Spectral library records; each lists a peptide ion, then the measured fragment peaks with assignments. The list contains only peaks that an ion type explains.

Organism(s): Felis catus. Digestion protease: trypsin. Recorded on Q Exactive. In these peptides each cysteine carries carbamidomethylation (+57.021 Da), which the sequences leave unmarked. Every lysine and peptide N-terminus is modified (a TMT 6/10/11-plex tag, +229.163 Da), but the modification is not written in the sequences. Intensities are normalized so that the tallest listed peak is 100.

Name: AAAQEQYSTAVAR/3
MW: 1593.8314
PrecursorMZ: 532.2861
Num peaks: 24
101.072 30 immonium Q
102.056 29 immonium E
112.087 9 immonium R-NH3
136.076 100 immonium Y
158.093 11 y1-NH3
175.119 37 y1
229.133 11 y2-NH3
230.171 71 tag ion
246.156 11 y2
301.207 17 b1
344.251 10 a2
345.225 13 y3
372.245 64 b2
415.288 12 a3
416.261 20 y4
443.282 96 b3
517.310 24 y5
543.344 11 a4
571.341 66 b4
604.342 60 y6
672.389 10 a5
700.384 33 b5
767.406 44 y7
828.442 17 b6
Confidence: 99%